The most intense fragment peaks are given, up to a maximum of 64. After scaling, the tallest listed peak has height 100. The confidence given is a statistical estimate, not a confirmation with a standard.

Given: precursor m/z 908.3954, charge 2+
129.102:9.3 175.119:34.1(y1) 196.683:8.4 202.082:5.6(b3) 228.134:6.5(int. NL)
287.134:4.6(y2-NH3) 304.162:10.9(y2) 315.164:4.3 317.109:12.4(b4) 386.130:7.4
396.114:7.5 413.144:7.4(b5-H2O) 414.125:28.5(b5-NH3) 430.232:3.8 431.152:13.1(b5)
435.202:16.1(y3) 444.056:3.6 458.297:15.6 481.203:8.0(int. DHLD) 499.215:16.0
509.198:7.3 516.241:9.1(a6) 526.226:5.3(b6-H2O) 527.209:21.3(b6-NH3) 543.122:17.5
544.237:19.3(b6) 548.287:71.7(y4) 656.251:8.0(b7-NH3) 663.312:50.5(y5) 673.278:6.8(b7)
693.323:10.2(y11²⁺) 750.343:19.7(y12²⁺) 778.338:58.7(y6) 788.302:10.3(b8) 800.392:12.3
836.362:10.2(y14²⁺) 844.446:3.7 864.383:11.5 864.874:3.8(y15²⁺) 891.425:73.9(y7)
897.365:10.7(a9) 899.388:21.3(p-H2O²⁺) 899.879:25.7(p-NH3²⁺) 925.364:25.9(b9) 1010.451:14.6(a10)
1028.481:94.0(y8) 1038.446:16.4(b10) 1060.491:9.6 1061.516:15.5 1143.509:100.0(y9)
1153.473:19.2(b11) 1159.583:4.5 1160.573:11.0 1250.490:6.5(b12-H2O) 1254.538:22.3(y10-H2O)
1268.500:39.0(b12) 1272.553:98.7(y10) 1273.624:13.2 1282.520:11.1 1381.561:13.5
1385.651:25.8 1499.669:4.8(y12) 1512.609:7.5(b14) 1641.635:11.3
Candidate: SGGDNLEDHLDDLMER (high)
Modified residues: none | Molecular formula: C72H114N22O31S | Theoretical neutral mass: 1814.7741 Da | Precursor error: +1.2 ppm | Intensity explained: 81% | Backbone bonds with an ion: 15 of 15 | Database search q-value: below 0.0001 | Taxon: Sordaria macrospora

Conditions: The sample originates from Sordaria macrospora. Sample conditions: strain: R19027 (wild type); genotype: wild type; genome: PRJNA391581; material: mycelium; time: 7 days; medium: BMM liquid medium; method: trypsin digestion, pH 8. The proteins had been digested by trypsin.